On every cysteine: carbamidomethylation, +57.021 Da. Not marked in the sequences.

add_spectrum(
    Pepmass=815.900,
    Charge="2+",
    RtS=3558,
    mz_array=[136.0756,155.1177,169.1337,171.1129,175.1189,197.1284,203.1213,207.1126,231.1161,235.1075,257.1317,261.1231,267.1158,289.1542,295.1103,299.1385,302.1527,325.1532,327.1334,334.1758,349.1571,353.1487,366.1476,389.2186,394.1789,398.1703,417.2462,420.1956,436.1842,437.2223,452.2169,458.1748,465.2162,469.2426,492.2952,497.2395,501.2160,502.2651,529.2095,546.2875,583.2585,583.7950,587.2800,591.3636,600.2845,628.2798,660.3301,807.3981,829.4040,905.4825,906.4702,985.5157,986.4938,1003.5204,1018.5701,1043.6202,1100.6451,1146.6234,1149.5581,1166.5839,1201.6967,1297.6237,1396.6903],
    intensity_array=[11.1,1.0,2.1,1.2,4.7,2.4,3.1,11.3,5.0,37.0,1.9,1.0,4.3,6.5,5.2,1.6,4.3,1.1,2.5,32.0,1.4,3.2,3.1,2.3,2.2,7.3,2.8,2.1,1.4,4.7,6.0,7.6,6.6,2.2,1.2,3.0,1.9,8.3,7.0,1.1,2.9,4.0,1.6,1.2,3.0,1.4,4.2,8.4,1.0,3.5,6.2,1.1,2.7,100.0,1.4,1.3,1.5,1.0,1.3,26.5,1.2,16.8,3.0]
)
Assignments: [(175.1189, "y1 +R"), (417.2462, "y3 +LE"), (546.2875, "y4 +E"), (660.3301, "y5 +N"), (807.3981, "y6 +F"), (906.4702, "y7 +V"), (1003.5204, "y8 +P"), (502.2651, "y8 2+"), (1166.5839, "y9 +Y"), (583.7950, "y9 2+"), (1297.6237, "y10 +M"), (1396.6903, "y11 +V"), (235.1075, "b2 +YA"), (334.1758, "b3 +V"), (465.2162, "b4 +M"), (628.2798, "b5 +Y"), (985.5157, "y8-H2O"), (986.4938, "y8-NH3"), (1149.5581, "y9-NH3"), (207.1126, "a2"), (437.2223, "a4"), (600.2845, "a5"), (169.1337, "PV-CO internal"), (171.1129, "AV internal"), (197.1284, "PV internal"), (203.1213, "VM-CO internal"), (231.1161, "VM internal"), (261.1231, "YP internal"), (267.1158, "MY-CO internal"), (295.1103, "MY internal"), (302.1527, "AVM internal"), (394.1789, "VMY internal"), (587.2800, "PVFNE internal"), (136.0756, "Imm-Y")]
Peptide call: YAVMYPVFNELER [0.99]
Modified residues: none
Monoisotopic mass: 1629.7861 Da
Bond coverage: 10 of 12
Protein: Programmed cell death protein 10 (PDCD10, Q9BUL8)
Position in protein: 23-35
Species: Homo sapiens
Measured neutral mass: 1629.785 Da
Order taken from the database: Y1-A2, L11-E12

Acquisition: Origin (species): Homo sapiens. Fragmentation by HCD.